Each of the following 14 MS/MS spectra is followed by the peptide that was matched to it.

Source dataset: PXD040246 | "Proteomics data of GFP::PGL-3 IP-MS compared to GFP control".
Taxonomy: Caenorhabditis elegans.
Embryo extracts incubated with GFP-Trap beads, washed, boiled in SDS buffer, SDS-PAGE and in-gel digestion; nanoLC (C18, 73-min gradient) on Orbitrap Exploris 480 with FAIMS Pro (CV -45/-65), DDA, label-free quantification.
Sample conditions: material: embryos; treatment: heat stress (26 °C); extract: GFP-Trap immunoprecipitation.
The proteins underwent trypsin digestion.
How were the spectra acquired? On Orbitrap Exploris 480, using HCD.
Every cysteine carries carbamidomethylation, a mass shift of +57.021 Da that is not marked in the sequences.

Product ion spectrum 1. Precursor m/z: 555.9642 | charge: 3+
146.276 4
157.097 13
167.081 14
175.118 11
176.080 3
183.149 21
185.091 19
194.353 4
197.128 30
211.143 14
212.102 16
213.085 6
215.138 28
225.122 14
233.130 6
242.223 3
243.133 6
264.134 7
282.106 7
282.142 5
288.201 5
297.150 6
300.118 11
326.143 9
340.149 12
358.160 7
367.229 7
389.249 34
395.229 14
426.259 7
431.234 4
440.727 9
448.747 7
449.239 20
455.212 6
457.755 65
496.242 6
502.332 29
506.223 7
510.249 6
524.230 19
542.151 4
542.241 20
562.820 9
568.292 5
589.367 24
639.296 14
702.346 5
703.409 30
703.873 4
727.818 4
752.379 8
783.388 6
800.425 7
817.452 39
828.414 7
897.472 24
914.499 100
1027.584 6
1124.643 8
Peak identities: 175.118 [y1 +R], 288.201 [y2 +I], 389.249 [y3 +T], 502.332 [y4 +I], 589.367 [y5 +S], 703.409 [y6 +N], 817.452 [y7 +N], 914.499 [y8 +P], 457.755 [y8^2], 1027.584 [y9 +L], 1124.643 [y10 +P], 562.820 [y10^2], 243.133 [b2 +EI], 358.160 [b3 +D], 455.212 [b4 +P], 542.241 [b5 +S], 639.296 [b6 +P], 752.379 [b7 +L], 800.425 [y7-17], 897.472 [y8-17], 448.747 [y8-18^2], 449.239 [y8-17^2], 225.122 [b2-18], 340.149 [b3-18], 524.230 [b5-18], 215.138 [a2], 157.097 [int(PS-28)], 167.081 [int(PS-18)], 183.149 [int(PL-28)], 185.091 [int(PS)], 211.143 [int(PL)], 212.102 [int(PN)], 213.085 [int(DP)], 264.134 [int(PSP-18)], 282.106 [int(DPS-18)], 282.142 [int(PSP)], 300.118 [int(DPS)], 326.143 [int(PNN)], 395.229 [int(PSPL)]
Peptide matches:
1. EIDPSPLPNNSITIR (confidence 0.99)
Bonds covered: 13 of 14
Protein match: Mitotic checkpoint protein bub-3 (bub-3, Q9XWH0)

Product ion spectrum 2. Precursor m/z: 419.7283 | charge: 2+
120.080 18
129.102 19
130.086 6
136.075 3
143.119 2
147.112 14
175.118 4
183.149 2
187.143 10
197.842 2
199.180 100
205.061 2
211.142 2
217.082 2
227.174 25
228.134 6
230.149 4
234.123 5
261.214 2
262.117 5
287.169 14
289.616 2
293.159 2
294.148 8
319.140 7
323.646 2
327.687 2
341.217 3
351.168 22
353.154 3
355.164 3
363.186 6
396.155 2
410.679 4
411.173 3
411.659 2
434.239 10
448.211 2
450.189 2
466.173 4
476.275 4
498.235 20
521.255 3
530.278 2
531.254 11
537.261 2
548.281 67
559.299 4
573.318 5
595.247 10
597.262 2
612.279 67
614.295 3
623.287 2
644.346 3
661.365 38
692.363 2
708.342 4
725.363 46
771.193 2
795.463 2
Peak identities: 147.112 [y1 +K], 294.148 [y2 +M(+15.99)], 351.168 [y3 +G], 498.235 [y4 +F], 612.279 [y5 +N], 725.363 [y6 +L], 363.186 [y6^2], 227.174 [b2 +IL], 341.217 [b3 +N], 129.102 [y1-18], 130.086 [y1-17], 230.149 [y2-64], 287.169 [y3-64], 434.239 [y4-64], 548.281 [y5-64], 595.247 [y5-17], 661.365 [y6-64], 708.342 [y6-17], 199.180 [a2], 205.061 [int(GM(+15.99))], 228.134 [int(LN)], 234.123 [int(NF-28)], 262.117 [int(NF)], 319.140 [int(NFG)], 466.173 [int(NFGM(+15.99))], 120.080 [immonium F]
Peptide matches:
1. ILNFGM(+15.99)K (confidence 0.99)
Bonds covered: 6 of 6
Protein match: Alanine--tRNA ligase, cytoplasmic (aars-2, O01541)

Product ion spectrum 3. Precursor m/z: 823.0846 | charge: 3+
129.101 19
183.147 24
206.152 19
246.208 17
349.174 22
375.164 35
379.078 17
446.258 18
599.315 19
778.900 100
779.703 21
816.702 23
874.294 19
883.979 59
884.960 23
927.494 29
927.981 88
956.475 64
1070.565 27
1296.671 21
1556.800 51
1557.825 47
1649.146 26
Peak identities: 349.174 [y3 +SDK], 599.315 [y5 +HI], 956.475 [y8 +TQQ], 1296.671 [y11 +NLL], 1556.800 [y13 +PY], 778.900 [y13^2], 883.979 [y15^2 +PL], 927.494 [y16^2 +S], 129.101 [a2], 375.164 [int(PYN)]
Peptide matches:
1. VGNDDISPLPYNLLTQQHISDK (confidence 0.90)
Bonds covered: 7 of 21
Protein match: Endoribonuclease dcr-1 (dcr-1, P34529)

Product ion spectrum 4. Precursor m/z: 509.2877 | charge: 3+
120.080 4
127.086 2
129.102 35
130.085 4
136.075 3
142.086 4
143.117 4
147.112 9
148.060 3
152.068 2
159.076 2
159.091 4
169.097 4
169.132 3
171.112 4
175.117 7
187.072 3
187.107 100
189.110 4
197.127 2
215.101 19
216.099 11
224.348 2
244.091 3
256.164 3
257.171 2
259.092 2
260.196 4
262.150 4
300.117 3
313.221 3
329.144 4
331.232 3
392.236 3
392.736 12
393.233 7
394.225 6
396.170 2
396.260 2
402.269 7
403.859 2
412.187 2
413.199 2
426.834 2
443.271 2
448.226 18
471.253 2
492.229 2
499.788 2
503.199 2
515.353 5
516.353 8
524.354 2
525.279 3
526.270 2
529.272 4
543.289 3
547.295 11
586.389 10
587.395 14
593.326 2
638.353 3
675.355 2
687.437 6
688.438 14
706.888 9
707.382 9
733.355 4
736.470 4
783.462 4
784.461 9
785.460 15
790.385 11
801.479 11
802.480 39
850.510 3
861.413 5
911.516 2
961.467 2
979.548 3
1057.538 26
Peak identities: 175.117 [y1 +R], 262.150 [y2 +S], 448.226 [y3 +W], 547.295 [y4 +V], 733.355 [y6 +GE], 790.385 [y7 +G], 861.413 [y8 +A], 1057.538 [y10 +PV], 529.272 [y10^2], 593.326 [y11^2 +K], 706.888 [y14^2 +GGI], 171.112 [b2 +IG], 736.470 [b8], 850.510 [b10 +GG], 979.548 [b11 +E], 143.117 [a2], 244.091 [int(GGE)], 396.260 [int(GIKP)], 159.091 [immonium W]
Peptide matches:
1. IGGIKPVAGGEVWSR (confidence 0.99)
Bonds covered: 12 of 14
Protein match: Putative protein tag-250 (tag-250, P34344)

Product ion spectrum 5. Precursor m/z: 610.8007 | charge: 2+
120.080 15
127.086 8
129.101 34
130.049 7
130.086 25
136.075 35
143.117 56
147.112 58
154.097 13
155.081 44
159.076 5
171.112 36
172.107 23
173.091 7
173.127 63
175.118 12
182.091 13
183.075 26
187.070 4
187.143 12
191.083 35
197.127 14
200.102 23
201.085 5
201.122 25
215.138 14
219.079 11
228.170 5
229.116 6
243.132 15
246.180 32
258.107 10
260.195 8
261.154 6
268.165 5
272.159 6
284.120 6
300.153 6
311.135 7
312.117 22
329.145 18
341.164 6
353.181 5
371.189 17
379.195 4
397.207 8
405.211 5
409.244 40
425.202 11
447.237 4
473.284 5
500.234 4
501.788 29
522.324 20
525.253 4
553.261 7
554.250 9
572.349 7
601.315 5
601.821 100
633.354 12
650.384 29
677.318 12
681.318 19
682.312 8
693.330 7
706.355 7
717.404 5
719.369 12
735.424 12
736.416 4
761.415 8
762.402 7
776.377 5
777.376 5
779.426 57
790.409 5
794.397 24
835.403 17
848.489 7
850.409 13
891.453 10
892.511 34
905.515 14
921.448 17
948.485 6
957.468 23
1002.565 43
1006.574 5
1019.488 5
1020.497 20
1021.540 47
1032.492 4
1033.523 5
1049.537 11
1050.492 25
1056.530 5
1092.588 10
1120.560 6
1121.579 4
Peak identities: 147.112 [y1 +K], 260.195 [y2 +L], 719.369 [y6], 850.409 [y7 +M], 921.448 [y8 +A], 1050.492 [y9 +E], 171.112 [b2 +AV], 300.153 [b3 +E], 371.189 [b4 +A], 129.101 [y1-18], 130.086 [y1-17], 353.181 [b4-18], 143.117 [a2], 272.159 [a3]
Peptide matches:
1. AVEAMCEAVLK (confidence 0.90)
Bonds covered: 6 of 10
Protein match: DNA replication licensing factor mcm-4 (mcm-4, Q95XQ8)

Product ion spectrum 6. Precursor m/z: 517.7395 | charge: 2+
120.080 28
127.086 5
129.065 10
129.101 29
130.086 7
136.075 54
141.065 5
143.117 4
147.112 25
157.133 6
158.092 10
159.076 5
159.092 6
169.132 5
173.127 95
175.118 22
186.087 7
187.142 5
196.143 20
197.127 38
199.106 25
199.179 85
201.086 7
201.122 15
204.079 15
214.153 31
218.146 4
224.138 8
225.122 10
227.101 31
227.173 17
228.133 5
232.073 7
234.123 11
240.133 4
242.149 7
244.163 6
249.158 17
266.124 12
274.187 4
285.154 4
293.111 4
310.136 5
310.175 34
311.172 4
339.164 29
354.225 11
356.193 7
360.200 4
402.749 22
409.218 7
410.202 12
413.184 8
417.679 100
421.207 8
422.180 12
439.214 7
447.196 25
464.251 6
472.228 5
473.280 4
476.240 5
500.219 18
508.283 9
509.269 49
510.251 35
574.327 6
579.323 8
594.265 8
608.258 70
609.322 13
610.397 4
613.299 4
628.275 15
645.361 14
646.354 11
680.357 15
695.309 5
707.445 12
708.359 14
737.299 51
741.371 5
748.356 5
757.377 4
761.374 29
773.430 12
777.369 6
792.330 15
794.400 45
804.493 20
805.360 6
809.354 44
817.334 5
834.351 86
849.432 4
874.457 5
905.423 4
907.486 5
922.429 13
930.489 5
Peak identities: 175.118 [y1 +R], 422.180 [y3 +CS], 608.258 [y4 +W], 737.299 [y5 +E], 834.351 [y6 +P], 417.679 [y6^2], 201.122 [b2 +SL], 613.299 [b5 +PEW], 158.092 [y1-17], 173.127 [a2], 159.092 [immonium W]
Peptide matches:
1. SLPEWCSR (confidence 0.98)
Bonds covered: 5 of 7
Protein match: E3 ubiquitin-protein ligase hecd-1 (hecd-1, V6CLA2)

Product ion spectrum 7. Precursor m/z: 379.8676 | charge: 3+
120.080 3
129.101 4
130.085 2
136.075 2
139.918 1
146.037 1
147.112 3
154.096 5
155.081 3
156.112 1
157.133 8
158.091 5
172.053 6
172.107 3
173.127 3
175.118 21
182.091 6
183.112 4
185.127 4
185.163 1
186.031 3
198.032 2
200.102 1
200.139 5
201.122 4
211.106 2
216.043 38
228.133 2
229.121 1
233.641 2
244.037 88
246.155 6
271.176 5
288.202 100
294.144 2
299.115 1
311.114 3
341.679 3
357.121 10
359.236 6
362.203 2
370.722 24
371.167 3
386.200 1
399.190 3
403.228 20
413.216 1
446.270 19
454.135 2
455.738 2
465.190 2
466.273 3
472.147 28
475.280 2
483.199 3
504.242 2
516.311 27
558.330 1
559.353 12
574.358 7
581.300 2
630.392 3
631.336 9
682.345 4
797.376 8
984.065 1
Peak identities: 175.118 [y1 +R], 466.273 [y3 +YK], 233.641 [y3^2], 581.300 [y4 +D], 682.345 [y5 +T], 341.679 [y5^2], 797.376 [y6 +D], 399.190 [y6^2], 455.738 [y7^2 +I], 228.133 [b2 +LN], 158.091 [y1-17], 504.242 [y8-17^2], 211.106 [b2-17], 200.139 [a2], 136.075 [immonium Y]
Peptide matches:
1. LNIDTDYKR (confidence 0.90)
Bonds covered: 6 of 8
Protein match: General transcription factor IIH subunit 4 (gtf-2h4, K8F7X5)

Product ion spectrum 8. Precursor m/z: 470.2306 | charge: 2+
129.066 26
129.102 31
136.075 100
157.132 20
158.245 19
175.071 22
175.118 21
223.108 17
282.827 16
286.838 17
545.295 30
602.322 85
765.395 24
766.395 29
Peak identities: 175.118 [y1 +R], 545.295 [y5], 602.322 [y6 +G], 765.395 [y7 +Y], 175.071 [b2 +SS], 136.075 [immonium Y]
Peptide matches:
1. SSYGSSPVR (confidence 0.99)
Bonds covered: 4 of 8
Protein match: Partitioning defective protein 3 (par-3, Q17353)

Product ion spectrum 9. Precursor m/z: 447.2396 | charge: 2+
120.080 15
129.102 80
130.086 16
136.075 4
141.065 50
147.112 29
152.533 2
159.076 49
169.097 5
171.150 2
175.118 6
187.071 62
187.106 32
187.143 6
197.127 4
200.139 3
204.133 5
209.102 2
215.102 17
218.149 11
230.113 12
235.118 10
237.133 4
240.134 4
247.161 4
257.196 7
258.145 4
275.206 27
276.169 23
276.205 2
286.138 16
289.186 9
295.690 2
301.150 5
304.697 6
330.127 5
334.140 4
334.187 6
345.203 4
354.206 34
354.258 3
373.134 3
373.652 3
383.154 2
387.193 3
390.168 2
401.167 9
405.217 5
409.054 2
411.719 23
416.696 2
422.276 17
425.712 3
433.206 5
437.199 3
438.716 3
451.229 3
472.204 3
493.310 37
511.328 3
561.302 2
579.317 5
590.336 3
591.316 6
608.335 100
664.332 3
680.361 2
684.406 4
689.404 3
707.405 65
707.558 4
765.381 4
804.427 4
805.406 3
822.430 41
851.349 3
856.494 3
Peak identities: 147.112 [y1 +K], 275.206 [y2 +K], 422.276 [y3 +F], 493.310 [y4 +A], 247.161 [y4^2], 608.335 [y5 +D], 707.405 [y6 +V], 354.206 [y6^2], 822.430 [y7 +D], 411.719 [y7^2], 187.071 [b2 +AD], 286.138 [b3 +V], 401.167 [b4 +D], 472.204 [b5 +A], 129.102 [y1-18], 130.086 [y1-17], 257.196 [y2-18], 591.316 [y5-17], 345.203 [y6-18^2], 804.427 [y7-18], 805.406 [y7-17], 383.154 [b4-18], 159.076 [a2], 258.145 [a3], 187.106 [int(DV-28)], 215.102 [int(DV)], 276.169 [int(FK)], 330.127 [int(DVD)], 334.140 [int(DAF)], 433.206 [int(VDAF)], 120.080 [immonium F]
Peptide matches:
1. ADVDAFKK (confidence 0.99)
Bonds covered: 7 of 7
Protein match: Translationally-controlled tumor protein homolog (tct-1, Q93573)

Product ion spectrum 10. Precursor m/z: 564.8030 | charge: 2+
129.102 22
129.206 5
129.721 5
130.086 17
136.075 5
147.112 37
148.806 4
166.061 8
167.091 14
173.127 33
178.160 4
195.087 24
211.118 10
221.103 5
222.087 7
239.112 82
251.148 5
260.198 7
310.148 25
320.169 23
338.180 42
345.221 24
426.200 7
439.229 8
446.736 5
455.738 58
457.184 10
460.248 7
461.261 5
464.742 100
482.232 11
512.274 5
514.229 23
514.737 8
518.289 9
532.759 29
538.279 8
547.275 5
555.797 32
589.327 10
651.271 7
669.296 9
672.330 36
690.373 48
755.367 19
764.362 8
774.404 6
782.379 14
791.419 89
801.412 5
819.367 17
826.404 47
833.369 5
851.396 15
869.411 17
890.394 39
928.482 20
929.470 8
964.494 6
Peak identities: 147.112 [y1 +K], 260.198 [y2 +I], 461.261 [y4 +NS], 518.289 [y5 +G], 589.327 [y6 +A], 690.373 [y7 +T], 791.419 [y8 +T], 928.482 [y9 +H], 464.742 [y9^2], 338.180 [b3 +SLH], 439.229 [b4 +T], 782.379 [b8], 869.411 [b9 +S], 129.102 [y1-18], 130.086 [y1-17], 774.404 [y8-17], 455.738 [y9-18^2], 512.274 [y10-18^2], 320.169 [b3-18], 764.362 [b8-18], 851.396 [b9-18], 426.200 [b9-18^2], 964.494 [b10-18], 173.127 [a2], 555.797 [prec-18^2], 211.118 [int(HT-28)], 221.103 [int(HT-18)], 239.112 [int(HT)], 251.148 [int(LH)]
Peptide matches:
1. SLHTTAGNSIK (confidence 0.99)
Bonds covered: 9 of 10
Protein match: Helicase SKI2W (skih-2, Q19103)

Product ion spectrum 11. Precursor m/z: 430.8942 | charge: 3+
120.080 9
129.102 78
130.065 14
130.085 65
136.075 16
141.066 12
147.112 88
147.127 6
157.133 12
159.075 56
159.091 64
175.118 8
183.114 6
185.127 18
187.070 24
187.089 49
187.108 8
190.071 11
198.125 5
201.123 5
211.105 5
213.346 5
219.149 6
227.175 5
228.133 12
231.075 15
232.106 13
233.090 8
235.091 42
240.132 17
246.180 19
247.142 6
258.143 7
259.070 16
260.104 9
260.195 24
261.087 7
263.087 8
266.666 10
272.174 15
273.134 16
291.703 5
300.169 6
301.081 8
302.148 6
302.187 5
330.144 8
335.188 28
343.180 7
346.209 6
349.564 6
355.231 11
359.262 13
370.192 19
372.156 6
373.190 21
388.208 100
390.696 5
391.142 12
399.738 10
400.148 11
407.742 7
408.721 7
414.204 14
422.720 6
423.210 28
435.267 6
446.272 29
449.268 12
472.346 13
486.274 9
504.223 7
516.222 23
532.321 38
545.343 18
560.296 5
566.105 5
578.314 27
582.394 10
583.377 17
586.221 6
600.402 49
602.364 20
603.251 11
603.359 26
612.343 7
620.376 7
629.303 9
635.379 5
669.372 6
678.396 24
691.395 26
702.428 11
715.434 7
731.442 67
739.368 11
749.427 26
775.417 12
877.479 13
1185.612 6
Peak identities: 147.112 [y1 +K], 449.268 [y4 +SSK], 578.314 [y5 +E], 691.395 [y6 +I], 346.209 [y6^2], 877.479 [y7 +W], 187.070 [b2 +DA], 414.204 [b4 +LN], 129.102 [y1-18], 130.085 [y1-17], 560.296 [y5-18], 159.075 [a2], 159.091 [immonium W]
Peptide matches:
1. DALNWIESSKK (confidence 0.99)
Bonds covered: 6 of 10
Protein match: Cns1/TTC4 wheel domain-containing protein (ttc-4, Q09974)

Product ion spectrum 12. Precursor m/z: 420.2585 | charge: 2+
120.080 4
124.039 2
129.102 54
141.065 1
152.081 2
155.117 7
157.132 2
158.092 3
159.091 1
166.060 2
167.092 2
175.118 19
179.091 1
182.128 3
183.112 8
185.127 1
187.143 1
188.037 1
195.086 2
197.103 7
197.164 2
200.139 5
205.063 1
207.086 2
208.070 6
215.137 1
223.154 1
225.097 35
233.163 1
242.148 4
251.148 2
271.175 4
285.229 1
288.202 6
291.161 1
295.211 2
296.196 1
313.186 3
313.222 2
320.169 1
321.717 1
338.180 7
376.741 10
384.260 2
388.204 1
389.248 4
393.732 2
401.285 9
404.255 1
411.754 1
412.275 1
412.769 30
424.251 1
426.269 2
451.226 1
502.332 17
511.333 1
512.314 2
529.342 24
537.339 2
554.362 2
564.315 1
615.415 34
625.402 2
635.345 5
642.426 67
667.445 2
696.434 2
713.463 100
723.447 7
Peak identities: 175.118 [y1 +R], 288.202 [y2 +I], 389.248 [y3 +T], 502.332 [y4 +L], 615.415 [y5 +L], 376.741 [y6^2 +H], 225.097 [b2 +SH], 338.180 [b3 +L], 158.092 [y1-17], 271.175 [y2-17], 207.086 [b2-18], 320.169 [b3-18], 197.103 [a2]
Peptide matches:
1. SHLLTIR (confidence 0.99)
Bonds covered: 6 of 6
Protein match: RNA polymerase-associated protein CTR9 (ctr-9, Q03560)

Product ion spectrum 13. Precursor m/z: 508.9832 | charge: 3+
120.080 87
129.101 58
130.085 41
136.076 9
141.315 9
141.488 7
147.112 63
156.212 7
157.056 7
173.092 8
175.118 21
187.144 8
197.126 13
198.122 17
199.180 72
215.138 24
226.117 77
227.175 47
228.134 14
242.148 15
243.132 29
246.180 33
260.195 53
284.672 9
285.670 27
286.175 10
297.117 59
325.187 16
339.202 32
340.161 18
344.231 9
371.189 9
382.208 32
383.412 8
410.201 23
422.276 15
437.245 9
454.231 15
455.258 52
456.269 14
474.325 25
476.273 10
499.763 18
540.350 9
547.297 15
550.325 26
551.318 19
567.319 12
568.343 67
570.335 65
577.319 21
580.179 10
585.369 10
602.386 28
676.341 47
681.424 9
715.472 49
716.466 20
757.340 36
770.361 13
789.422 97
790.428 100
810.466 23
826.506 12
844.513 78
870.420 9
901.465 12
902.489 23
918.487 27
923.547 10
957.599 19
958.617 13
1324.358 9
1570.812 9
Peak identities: 147.112 [y1 +K], 260.195 [y2 +L], 187.144 [y3^2 +I], 474.325 [y4 +T], 602.386 [y5 +Q], 715.472 [y6 +L], 844.513 [y7 +E], 957.599 [y8 +L], 455.258 [b4], 228.134 [b4^2], 568.343 [b5 +I], 284.672 [b5^2], 681.424 [b6 +L], 810.466 [b7 +E], 923.547 [b8 +L], 129.101 [y1-18], 130.085 [y1-17], 585.369 [y5-17], 826.506 [y7-18], 437.245 [b4-18], 550.325 [b5-18], 551.318 [b5-17], 540.350 [a5], 339.202 [int(PQI)], 371.189 [int(ELQ)]
Peptide matches:
1. KTPQILELQTILK (confidence 0.99)
Bonds covered: 9 of 12
Protein match: Phosphoribosyltransferase domain-containing protein (C47B2.2, Q9U3L5)

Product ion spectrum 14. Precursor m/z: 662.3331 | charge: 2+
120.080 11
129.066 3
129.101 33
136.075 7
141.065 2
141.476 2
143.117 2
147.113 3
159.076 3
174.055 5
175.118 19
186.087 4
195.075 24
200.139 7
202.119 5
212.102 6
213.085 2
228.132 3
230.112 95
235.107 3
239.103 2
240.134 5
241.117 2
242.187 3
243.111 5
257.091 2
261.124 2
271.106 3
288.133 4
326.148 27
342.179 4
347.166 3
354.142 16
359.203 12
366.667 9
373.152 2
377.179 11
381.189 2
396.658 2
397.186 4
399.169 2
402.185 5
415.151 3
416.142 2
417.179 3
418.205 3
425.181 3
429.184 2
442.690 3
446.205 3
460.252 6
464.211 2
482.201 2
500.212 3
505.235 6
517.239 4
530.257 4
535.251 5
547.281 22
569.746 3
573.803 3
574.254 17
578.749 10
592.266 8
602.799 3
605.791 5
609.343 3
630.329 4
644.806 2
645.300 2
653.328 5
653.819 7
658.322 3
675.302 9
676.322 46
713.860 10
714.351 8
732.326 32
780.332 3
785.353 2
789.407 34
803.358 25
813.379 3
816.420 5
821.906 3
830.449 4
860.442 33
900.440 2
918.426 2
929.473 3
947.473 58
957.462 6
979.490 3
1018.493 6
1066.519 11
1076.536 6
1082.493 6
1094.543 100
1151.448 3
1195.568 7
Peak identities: 175.118 [y1 +R], 359.203 [y3 +PS], 460.252 [y4 +T], 547.281 [y5 +S], 676.322 [y6 +E], 789.407 [y7 +I], 860.442 [y8 +A], 947.473 [y9 +S], 1094.543 [y10 +F], 230.112 [b2 +TQ], 377.179 [b3 +F], 464.211 [b4 +S], 535.251 [b5 +A], 342.179 [y3-17], 530.257 [y5-17], 1076.536 [y10-18], 602.799 [y11-18^2], 212.102 [b2-18], 213.085 [b2-17], 446.205 [b4-18], 517.239 [b5-18], 202.119 [a2], 653.328 [prec-18^2], 653.819 [prec-17^2], 141.065 [int(SA-18)], 159.076 [int(SA)], 235.107 [int(FS)], 120.080 [immonium F]
Peptide matches:
1. TQFSAIESTPSR (confidence 0.99)
Bonds covered: 9 of 11
Protein match: Nitric oxide synthase-interacting protein homolog (R05G6.4, Q21755)